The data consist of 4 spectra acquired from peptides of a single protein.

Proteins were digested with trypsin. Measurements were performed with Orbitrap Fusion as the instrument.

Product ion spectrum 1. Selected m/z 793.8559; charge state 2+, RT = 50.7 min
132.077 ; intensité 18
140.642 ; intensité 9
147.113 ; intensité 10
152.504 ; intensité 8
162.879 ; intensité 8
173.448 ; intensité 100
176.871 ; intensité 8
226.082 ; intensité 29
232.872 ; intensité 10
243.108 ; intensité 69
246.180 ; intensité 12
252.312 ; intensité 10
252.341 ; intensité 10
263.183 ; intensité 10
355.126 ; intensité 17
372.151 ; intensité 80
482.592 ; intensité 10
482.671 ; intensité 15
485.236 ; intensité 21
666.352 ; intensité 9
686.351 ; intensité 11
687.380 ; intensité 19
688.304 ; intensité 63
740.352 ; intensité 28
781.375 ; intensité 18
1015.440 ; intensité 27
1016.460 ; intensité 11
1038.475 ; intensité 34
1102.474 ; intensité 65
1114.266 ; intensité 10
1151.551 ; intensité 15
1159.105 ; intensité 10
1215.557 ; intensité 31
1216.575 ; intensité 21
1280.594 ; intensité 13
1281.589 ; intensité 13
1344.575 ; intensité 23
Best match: NQELSSM[+15.9949]DM[+15.9949]SSVVK, probability 0.99
Marked peaks:
147.113 → y1
226.082 → b2-NH3
243.108 → b2
246.180 → y2
355.126 → b3-NH3
372.151 → b3
485.236 → b4
666.352 → y6
781.375 → y7
1015.440 → y9
1038.475 → y10-CH4SO
1102.474 → y10
1215.557 → y11
1280.594 → y12-CH4SO
1281.589 → y12-CH4SO isotope

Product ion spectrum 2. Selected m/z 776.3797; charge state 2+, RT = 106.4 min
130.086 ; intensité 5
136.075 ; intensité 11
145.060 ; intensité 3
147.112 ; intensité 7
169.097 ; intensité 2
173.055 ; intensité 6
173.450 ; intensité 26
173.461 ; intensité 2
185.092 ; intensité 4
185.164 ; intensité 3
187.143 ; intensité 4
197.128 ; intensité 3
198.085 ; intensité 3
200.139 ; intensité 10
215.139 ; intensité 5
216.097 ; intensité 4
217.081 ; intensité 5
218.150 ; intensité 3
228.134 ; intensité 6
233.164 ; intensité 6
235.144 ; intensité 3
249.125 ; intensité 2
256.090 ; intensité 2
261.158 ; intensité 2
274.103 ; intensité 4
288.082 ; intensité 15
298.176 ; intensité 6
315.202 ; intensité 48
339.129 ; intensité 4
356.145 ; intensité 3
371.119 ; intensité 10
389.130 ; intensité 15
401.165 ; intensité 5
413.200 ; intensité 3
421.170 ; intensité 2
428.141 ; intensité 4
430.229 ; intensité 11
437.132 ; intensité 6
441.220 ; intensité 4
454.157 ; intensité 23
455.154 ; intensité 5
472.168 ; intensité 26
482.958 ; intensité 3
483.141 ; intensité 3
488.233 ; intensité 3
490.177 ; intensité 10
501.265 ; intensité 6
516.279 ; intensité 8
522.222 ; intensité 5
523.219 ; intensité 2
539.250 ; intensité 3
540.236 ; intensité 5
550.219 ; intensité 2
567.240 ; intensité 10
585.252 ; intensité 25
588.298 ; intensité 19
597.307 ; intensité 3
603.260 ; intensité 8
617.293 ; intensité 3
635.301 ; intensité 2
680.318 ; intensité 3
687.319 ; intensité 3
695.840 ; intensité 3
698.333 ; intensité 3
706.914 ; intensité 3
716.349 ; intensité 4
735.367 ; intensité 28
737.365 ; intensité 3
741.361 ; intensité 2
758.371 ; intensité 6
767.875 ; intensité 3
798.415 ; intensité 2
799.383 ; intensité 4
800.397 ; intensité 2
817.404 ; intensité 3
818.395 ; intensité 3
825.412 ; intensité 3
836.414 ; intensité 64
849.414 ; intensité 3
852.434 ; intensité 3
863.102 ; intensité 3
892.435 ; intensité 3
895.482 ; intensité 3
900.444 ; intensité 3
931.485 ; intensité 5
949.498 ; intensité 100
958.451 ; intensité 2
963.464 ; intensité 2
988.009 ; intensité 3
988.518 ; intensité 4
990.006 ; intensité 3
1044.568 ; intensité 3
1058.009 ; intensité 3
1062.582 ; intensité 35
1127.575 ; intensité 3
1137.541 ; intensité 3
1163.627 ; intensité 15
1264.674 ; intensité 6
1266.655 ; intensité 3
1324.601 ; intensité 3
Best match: DGDTTILTFSADPAK, probability 0.99
Marked peaks:
130.086 → y1-NH3
145.060 → a2
147.112 → y1
169.097 → internal PA
173.055 → b2
187.143 → internal TI-CO
197.128 → internal TI-H2O
200.139 → y2-H2O
215.139 → internal TI
217.081 → internal DT
218.150 → y2
249.125 → internal TF
256.090 → internal GDT-H2O
274.103 → internal GDT
288.082 → b3
298.176 → y3-NH3
315.202 → y3
371.119 → b4-H2O
389.130 → b4
413.200 → y4-NH3
421.170 → internal FSAD
430.229 → y4
472.168 → b5-H2O
490.177 → b5
501.265 → y5
585.252 → b6-H2O
588.298 → y6
603.260 → b6
698.333 → b7-H2O
716.349 → b7
735.367 → y7
799.383 → b8-H2O
818.395 → y8-H2O
836.414 → y8
931.485 → y9-H2O
949.498 → y9
1044.568 → y10-H2O
1062.582 → y10
1163.627 → y11
1264.674 → y12

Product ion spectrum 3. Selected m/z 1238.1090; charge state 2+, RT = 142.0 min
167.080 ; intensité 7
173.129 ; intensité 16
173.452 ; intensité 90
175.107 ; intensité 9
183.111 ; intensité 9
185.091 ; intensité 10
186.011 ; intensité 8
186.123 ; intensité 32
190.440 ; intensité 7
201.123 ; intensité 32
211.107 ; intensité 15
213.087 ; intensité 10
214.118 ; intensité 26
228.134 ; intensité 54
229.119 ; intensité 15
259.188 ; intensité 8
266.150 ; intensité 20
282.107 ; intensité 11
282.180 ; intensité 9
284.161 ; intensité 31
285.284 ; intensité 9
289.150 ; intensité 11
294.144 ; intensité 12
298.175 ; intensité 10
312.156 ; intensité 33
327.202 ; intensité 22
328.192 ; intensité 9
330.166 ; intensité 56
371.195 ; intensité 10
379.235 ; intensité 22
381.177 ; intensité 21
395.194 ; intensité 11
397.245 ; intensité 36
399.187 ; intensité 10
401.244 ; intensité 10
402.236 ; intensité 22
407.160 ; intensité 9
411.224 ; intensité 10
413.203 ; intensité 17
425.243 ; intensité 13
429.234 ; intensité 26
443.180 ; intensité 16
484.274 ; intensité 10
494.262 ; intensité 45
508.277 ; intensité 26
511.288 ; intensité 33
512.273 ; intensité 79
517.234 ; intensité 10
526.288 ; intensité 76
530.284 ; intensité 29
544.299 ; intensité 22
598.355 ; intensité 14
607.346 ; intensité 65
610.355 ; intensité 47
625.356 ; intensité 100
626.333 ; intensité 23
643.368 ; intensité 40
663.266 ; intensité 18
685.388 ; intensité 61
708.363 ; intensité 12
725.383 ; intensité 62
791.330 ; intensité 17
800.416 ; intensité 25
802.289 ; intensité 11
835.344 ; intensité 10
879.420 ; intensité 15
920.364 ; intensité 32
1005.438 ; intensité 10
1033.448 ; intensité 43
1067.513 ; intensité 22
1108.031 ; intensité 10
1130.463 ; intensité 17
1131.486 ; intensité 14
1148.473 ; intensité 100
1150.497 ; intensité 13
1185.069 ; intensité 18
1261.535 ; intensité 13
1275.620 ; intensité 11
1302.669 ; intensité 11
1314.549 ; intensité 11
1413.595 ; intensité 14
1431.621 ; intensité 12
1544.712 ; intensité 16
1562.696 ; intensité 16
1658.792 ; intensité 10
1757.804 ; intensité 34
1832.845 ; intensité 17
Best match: TVEVTLPDTEGYQEIDPSVLNVG, probability 0.99
Marked peaks:
173.129 → a2
175.107 → y2
183.111 → b2-H2O
201.123 → b2
266.150 → internal PSV-H2O
284.161 → internal PSV
289.150 → y3
312.156 → b3-H2O
327.202 → internal VLN
330.166 → b3
371.195 → internal QEI
397.245 → internal PSVL
399.187 → internal DPSV
402.236 → y4
411.224 → b4-H2O
413.203 → internal IDPS
429.234 → b4
443.180 → internal PDTE
484.274 → y5-NH3
511.288 → internal PSVLN
512.273 → b5-H2O
530.284 → b5
610.355 → internal PSVLNV
625.356 → b6-H2O
643.368 → b6
663.266 → internal PDTEGY
685.388 → y7
800.416 → y8
1067.513 → b10-H2O
1544.712 → b14-H2O
1562.696 → b14
1658.792 → b15-NH3
1832.845 → y17

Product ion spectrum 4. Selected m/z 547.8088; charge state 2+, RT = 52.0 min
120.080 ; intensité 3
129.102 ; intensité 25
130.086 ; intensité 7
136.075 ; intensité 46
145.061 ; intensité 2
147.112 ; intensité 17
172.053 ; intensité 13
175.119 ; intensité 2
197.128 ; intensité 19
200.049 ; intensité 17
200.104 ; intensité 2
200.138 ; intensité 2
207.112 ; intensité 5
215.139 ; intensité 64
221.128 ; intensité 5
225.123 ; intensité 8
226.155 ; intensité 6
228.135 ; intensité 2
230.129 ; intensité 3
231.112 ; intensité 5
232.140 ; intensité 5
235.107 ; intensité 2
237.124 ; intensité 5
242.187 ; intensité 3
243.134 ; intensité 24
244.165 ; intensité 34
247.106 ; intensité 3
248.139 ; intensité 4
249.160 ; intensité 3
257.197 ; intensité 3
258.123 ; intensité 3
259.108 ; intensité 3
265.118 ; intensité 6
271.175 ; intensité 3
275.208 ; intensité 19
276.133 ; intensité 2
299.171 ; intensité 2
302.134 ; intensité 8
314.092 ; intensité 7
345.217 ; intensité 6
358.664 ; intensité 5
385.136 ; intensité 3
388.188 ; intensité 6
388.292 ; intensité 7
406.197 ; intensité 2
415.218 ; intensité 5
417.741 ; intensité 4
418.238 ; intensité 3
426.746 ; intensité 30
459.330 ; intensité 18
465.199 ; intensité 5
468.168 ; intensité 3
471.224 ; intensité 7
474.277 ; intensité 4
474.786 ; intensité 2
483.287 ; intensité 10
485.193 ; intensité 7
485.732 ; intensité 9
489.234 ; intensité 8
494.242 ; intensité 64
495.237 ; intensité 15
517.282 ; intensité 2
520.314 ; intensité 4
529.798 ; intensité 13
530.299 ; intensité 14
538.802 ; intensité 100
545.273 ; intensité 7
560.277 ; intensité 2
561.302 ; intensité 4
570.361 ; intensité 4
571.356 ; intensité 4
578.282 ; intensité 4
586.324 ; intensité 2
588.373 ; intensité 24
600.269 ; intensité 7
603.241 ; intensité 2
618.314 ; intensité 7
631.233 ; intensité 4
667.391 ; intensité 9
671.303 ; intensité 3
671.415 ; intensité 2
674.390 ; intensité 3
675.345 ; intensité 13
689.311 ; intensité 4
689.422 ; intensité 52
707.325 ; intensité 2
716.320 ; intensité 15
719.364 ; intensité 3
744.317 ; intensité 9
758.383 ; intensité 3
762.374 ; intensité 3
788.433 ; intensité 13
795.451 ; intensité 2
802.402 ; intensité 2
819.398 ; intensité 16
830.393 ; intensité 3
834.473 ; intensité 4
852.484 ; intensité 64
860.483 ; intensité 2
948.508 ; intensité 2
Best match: ELYTEAIKK, probability 0.99
Marked peaks:
129.102 → y1-H2O
130.086 → y1-NH3
136.075 → immonium Y
147.112 → y1
215.139 → a2
225.123 → b2-H2O
237.124 → internal YT-CO
242.187 → internal IK
243.134 → b2
247.106 → internal YT-H2O
257.197 → y2-H2O
265.118 → internal YT
275.208 → y2
302.134 → internal TEA
345.217 → y6++
388.188 → b3-H2O
388.292 → y3
406.197 → b3
415.218 → internal TEAI
417.741 → y7-H2O++
426.746 → y7++
459.330 → y4
465.199 → internal YTEA
474.277 → y8-H2O++
483.287 → y8++
489.234 → b4-H2O
538.802 → prec-H2O++
570.361 → y5-H2O
588.373 → y5
671.415 → y6-H2O
689.311 → b6-H2O
689.422 → y6
707.325 → b6
802.402 → b7-H2O
834.473 → y7-H2O
852.484 → y7
948.508 → b8
Likely interfering peptide: AAGVQPINPAR, charge 2, m/z 547.31; its peaks: y1 175.119, b3 200.104, b4 299.171, y6 667.391, y7 795.451

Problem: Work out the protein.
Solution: DUF4412 domain-containing protein (CLOSTASPAR_03288, C0D1Z9, [Clostridium] asparagiforme).

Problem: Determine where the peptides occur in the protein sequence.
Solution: ELYTEAIKK (32-40), NQELSSMDMSSVVK (41-54), DGDTTILTFSADPAK (152-166), TVEVTLPDTEGYQEIDPSVLNVG (241-263).

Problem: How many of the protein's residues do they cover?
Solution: A total of 61 of 263 residues (23%).